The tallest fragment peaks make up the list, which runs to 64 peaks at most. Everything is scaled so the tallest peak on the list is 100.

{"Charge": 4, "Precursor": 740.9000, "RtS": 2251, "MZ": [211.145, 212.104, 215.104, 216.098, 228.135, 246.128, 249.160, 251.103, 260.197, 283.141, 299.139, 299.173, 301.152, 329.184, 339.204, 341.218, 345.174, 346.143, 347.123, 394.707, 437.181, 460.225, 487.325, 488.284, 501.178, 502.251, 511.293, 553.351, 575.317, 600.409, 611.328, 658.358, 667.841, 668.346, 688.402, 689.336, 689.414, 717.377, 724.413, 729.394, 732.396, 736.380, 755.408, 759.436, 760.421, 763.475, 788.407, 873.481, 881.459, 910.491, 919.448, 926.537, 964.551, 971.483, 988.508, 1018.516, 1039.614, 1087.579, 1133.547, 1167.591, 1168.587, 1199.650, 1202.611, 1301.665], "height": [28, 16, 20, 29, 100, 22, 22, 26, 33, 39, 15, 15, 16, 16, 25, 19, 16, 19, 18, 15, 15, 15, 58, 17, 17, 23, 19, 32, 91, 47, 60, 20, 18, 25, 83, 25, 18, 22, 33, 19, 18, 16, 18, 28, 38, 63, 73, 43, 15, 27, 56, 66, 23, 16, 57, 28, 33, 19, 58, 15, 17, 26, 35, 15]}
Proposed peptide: DGKPLFAGKEYAGVSQLC[+57.0215]LYYIGGILK - confident, 99%
Formula: C138H214N32O38S
Explained intensity: 34%
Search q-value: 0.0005
From protein: Glutamine synthetase (glnA, A0A0K2G9R8)
Precursor neutral mass: 2959.571 Da
Residues whose order the peaks leave open: D1-K3, P4-L5, G8-G13, S15-L17, G23-I25, L26-K27
Peak identities: 228.135 internal AGV | 926.537 y8+ | 763.475 y7+ | 487.325 y5+ | 600.409 y6+ | 283.141 b3-H2O+ | 260.197 y2+ | 1039.614 y9+ | 1199.650 y10+ | 668.346 b13++ isotope | 717.377 b14++ | 658.358 b6+ | 511.293 b5+ | 341.218 internal IGGI | 729.394 b7+ | 667.841 b13++ | 755.408 y13-H2O++ | 301.152 b3+ | 329.184 internal SQL | 881.459 b17++

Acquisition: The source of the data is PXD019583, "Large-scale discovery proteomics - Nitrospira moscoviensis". Sample origin: Nitrospira moscoviensis. Conditions of this sample: strain: M-1; genome: NZ_CP011801.1; material: cells; medium: NOB mineral salts medium with nitrite; setting: membrane bioreactor, steady state; extract: membrane protein fraction (DDM solubilised). Digestion was done with trypsin. Which instrument? Q Exactive.